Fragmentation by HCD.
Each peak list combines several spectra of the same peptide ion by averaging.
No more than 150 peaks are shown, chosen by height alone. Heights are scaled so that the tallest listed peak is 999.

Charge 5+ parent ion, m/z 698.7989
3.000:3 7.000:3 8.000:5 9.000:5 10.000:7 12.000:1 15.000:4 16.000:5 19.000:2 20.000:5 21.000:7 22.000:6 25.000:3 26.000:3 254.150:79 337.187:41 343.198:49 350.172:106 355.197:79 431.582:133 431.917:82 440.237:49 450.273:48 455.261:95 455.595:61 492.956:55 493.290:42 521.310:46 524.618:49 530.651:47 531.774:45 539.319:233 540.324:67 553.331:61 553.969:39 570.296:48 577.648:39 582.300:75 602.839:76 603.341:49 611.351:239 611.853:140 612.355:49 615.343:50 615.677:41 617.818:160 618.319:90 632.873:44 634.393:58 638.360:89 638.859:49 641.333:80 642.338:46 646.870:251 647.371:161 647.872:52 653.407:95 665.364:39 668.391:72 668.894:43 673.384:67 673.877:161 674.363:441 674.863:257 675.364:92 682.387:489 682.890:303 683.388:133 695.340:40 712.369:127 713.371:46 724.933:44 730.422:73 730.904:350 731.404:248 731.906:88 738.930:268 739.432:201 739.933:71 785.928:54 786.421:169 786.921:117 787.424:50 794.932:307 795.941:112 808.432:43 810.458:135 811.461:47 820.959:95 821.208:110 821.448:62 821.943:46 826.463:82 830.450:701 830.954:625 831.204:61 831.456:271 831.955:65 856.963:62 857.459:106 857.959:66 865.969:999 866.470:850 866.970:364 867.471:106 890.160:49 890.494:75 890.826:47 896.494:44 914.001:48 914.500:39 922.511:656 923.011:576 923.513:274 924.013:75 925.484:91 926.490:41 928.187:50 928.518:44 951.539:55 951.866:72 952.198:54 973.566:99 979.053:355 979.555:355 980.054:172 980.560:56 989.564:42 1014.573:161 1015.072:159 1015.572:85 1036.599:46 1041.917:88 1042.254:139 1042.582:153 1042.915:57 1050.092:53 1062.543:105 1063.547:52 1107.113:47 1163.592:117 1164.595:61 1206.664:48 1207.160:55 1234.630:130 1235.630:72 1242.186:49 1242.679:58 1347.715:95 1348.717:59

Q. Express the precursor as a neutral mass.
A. (m/z − 1.00728) × 5 = 3488.958 Da.

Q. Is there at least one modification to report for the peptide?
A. No, there is none to report.

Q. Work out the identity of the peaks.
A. internal PVG (254.150), internal GTLA (343.198), internal PVGT (355.197), y3 (440.237), y8++ (531.774), internal PVGTLA (539.319), internal PVGTLA 13C (540.324), y14+++ (553.969), y15+++ (577.648), y9++ (582.300), y16+++ (615.343), y16+++ 13C (615.677), y10++ (617.818), y10++ 13C (618.319), y11++ (674.363), y11++ 13C (674.863), y11++ 13C2 (675.364), y12++ (730.904), y12++ 13C (731.404), y12++ 13C2 (731.906), y13-H2O++ (785.928), y13-NH3++ (786.421), y13-NH3++ 13C (786.921), y13-NH3++ 13C2 (787.424), y13++ (794.932), y6 (810.458), y6 13C (811.461), y14-H2O++ (821.448), y14-H2O++ 13C (821.943), y14++ (830.450), y14++ 13C (830.954), y14++ 13C2 (831.456), y14++ 13C3 (831.955), y15-H2O++ (856.963), y15-NH3++ (857.459), y15-NH3++ 13C (857.959), y15++ (865.969), y15++ 13C (866.470), y15++ 13C2 (866.970), y15++ 13C3 (867.471), y26+++ (890.160), y26+++ 13C (890.494), y26+++ 13C2 (890.826), y16-NH3++ (914.001), y16-NH3++ 13C (914.500), y16++ (922.511), y16++ 13C (923.011), y16++ 13C2 (923.513), y16++ 13C3 (924.013), y7 (925.484), y7 13C (926.490), y17++ (979.053), y17++ 13C (979.555), y17++ 13C2 (980.054), y17++ 13C3 (980.560), y18++ (1014.573), y18++ 13C (1015.072), y18++ 13C2 (1015.572), y31+++ (1041.917), y31+++ 13C (1042.254), y31+++ 13C2 (1042.582), y31+++ 13C3 (1042.915), y19++ (1050.092), y8 (1062.543), y8 13C (1063.547), y20++ (1107.113), y9 (1163.592), y9 13C (1164.595), y23++ (1206.664), y23++ 13C (1207.160), y10 (1234.630), y10 13C (1235.630), y24++ (1242.186), y24++ 13C (1242.679), y11 (1347.715), y11 13C (1348.717)

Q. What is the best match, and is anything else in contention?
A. GIPVGTLAIGKAGAANAALLAAQILATHDKELHQR [0.99]

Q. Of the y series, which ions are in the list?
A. y3, y6, y7, y8, y9, y10, y11, y12, y13, y14, y15, y16, y17, y18, y19, y20, y23, y24, y26 and y31.

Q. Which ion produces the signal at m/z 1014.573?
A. m/z 1014.573: y18++, the last 18 residues (ALLAAQILATHDKELHQR), charge 2+.

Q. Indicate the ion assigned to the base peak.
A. Ion: y15++. m/z: 865.969. Corresponds to the last 15 residues (AAQILATHDKELHQR), charge 2+.

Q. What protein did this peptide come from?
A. N5-carboxyaminoimidazole ribonucleotide mutase (purE, P0AG18), residues 113 to 147.